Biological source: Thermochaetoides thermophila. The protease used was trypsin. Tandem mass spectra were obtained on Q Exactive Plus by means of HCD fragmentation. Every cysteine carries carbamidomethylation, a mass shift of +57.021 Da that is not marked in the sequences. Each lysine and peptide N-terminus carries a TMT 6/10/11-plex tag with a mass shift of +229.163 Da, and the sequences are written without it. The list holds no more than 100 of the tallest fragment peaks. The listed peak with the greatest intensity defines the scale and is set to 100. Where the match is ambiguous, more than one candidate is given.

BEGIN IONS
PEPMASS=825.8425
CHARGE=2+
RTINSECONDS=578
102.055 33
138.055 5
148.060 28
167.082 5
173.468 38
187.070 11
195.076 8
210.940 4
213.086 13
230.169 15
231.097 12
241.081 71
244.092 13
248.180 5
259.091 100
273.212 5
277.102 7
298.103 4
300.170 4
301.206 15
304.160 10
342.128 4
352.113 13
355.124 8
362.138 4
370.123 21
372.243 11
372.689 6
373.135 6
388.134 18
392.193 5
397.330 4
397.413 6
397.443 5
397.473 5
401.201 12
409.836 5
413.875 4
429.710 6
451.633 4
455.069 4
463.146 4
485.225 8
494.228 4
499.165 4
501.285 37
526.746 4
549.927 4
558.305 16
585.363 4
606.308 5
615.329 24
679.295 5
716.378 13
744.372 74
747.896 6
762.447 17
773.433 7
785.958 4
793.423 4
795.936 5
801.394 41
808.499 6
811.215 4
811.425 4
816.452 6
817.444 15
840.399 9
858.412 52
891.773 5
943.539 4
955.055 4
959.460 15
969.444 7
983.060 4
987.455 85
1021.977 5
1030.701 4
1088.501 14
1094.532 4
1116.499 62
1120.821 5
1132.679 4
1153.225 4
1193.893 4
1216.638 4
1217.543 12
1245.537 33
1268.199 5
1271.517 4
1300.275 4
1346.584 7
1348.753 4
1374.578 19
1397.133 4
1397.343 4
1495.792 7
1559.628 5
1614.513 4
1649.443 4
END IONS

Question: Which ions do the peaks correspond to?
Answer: y1 +E (148.060), y2 +E (277.102), b1 +A (301.206), b2 +A (372.243), b3 +E (501.285), b4 +G (558.305), b5 +G (615.329), b6 +E (744.372), b7 +G (801.394), b8 +G (858.412), b9 +E (987.455), b10 +E (1116.499), b11 +E (1245.537), b12 +E (1374.578), y2-H2O (259.091), y3-H2O (388.134), b8-H2O (840.399), b9-H2O (969.444), a1 (273.212), a6 (716.378), a9 (959.460), a10 (1088.501), a11 (1217.543), a12 (1346.584), internal EG (187.070), internal EGG (244.092), internal EGGE (373.135), imm(E) (102.055), tag ion (230.169)

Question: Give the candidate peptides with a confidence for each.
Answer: AAEGGEGGEEEEEE
Reliability: 99%